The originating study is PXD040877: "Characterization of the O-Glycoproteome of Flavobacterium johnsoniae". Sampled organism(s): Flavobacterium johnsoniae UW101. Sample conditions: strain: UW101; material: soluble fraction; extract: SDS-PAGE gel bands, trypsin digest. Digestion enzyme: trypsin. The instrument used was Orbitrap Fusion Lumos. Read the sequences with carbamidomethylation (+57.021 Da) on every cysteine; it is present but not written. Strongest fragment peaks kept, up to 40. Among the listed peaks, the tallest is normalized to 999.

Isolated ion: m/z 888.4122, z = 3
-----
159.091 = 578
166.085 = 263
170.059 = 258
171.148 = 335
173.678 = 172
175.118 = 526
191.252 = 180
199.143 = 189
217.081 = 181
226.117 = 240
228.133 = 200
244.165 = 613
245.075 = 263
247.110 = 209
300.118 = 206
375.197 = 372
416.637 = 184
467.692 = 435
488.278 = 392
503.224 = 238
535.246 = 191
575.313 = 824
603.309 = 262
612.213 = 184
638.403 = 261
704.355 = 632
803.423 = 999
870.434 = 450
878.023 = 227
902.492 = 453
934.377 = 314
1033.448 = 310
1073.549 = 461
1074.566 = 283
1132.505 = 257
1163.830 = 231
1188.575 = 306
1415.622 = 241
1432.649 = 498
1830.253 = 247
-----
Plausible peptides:
#1 VM(+15.99)KDDAEEVVVDEDGNVVESAIER | confident, 99%
Modified residues: oxidation on M2
Elemental formula: C109H179N29O46S
Calculated mass: 2662.2280 Da
Intensity explained: 57%
Taxon: Flavobacterium johnsoniae
Neutral mass: 2662.215 Da
Order taken from the database: V1-M2, K3-E8, D12-E13, G15-N16, A21-E23
Fragment matches:
175.12: y1
488.28: y4
575.31: y5
704.36: y6
803.42: y7
902.49: y8
1073.55: y10
1188.58: y11
1432.65: y13
247.11: b2
934.38: b8
467.69: b8++
1033.45: b9
1132.51: b10
1415.62: y13-NH3
171.15: internal VV-CO
199.14: internal VV
217.08: internal ES
245.08: internal DE